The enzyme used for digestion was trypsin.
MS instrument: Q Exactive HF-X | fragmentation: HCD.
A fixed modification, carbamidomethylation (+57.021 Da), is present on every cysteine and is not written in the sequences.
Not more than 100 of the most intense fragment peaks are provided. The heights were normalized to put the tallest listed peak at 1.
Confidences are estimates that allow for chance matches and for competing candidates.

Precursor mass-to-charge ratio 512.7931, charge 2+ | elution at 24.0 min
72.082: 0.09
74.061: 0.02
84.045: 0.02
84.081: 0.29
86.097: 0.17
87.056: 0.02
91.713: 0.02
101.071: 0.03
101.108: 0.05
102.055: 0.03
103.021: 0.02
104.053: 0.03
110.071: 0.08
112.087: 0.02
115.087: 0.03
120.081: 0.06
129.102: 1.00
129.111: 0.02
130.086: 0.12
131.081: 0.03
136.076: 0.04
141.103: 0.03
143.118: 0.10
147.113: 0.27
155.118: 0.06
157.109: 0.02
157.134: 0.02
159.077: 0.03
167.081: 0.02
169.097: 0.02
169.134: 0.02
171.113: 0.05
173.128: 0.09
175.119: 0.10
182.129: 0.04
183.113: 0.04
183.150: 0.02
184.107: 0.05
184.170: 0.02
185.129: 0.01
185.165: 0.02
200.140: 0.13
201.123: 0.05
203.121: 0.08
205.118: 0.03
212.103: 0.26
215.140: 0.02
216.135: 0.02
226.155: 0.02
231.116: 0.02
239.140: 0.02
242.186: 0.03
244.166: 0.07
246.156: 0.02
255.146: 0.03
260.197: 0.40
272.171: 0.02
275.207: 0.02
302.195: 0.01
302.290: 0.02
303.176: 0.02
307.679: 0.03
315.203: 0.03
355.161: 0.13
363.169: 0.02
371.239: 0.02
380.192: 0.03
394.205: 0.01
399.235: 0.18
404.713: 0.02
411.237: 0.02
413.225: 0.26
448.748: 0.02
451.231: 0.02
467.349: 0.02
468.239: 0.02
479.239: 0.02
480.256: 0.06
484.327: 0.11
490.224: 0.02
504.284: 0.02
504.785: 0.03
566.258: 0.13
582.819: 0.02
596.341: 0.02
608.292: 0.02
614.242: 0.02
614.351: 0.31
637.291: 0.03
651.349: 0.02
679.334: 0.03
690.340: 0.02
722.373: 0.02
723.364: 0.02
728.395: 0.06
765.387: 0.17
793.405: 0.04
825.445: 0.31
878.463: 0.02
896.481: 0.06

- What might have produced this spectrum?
  - KAPNPAADIK (99%)

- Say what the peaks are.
  84.081 → Imm-K-NH3
86.097 → Imm-L/I
87.056 → Imm-N
101.108 → a1
129.102 → y1-H2O
130.086 → y1-NH3
147.113 → y1
182.129 → b2-H2O
183.113 → b2-NH3
200.140 → b2
242.186 → y2-H2O
260.197 → y2
307.679 → y6^2
355.161 → internal PAAD
380.192 → internal APNP
394.205 → b4-NH3
404.713 → y8-NH3^2
411.237 → b4
413.225 → y8^2
448.748 → y9^2
451.231 → internal PNPAA
504.284 → prec-NH3^2
566.258 → internal PNPAAD
596.341 → y6-H2O
614.351 → y6
728.395 → y7
765.387 → b8
825.445 → y8
896.481 → y9

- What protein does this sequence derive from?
  Plant heme peroxidase family profile domain-containing protein (Esi_0064_0006, D8LR83), residues 219 to 228.

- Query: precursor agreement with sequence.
  The computed m/z is 512.7929; the error is therefore +0.3 ppm.